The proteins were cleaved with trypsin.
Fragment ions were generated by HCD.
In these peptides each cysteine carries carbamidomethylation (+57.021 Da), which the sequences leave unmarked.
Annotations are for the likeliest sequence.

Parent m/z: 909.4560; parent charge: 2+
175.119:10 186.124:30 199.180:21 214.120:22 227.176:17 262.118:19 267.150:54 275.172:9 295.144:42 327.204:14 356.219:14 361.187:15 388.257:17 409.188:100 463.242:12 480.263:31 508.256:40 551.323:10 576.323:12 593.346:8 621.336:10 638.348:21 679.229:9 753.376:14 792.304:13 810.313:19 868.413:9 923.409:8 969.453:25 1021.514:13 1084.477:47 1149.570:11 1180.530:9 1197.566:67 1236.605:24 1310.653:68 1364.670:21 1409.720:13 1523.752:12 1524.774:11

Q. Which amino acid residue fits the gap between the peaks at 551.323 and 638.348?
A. A residue mass of 87.032, that of serine (S), matches the observed gap of 87.025.

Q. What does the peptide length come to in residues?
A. 15 residues in total.

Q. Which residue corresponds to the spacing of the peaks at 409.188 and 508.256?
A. The separation is 99.068, consistent with valine (V) at residue mass 99.068.

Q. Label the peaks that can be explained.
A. [(186.124, "int(NV-CO)"), (214.120, "int(NV)"), (262.118, "int(FN)"), (267.150, "a2"), (275.172, "y2"), (295.144, "b2"), (327.204, "int(NVI)"), (361.187, "int(FNV)"), (388.257, "y3"), (409.188, "b3"), (480.263, "a4"), (508.256, "b4"), (551.323, "y4"), (593.346, "a5"), (621.336, "b5"), (638.348, "y5"), (753.376, "y6"), (868.413, "y7"), (969.453, "y8"), (1084.477, "y9"), (1180.530, "b10"), (1197.566, "y10"), (1310.653, "y11"), (1409.720, "y12"), (1523.752, "y13")]

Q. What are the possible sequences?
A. FFNVIIDTDDSYLQK (very high, 99%)
Probably co-isolated: LLEVQSQLPIFTCDR, 2+, precursor 909.98. Ions: y1 175.119, b2 227.176, b3 356.219, y8 1021.514, y9 1149.570, y10 1236.605, y11 1364.670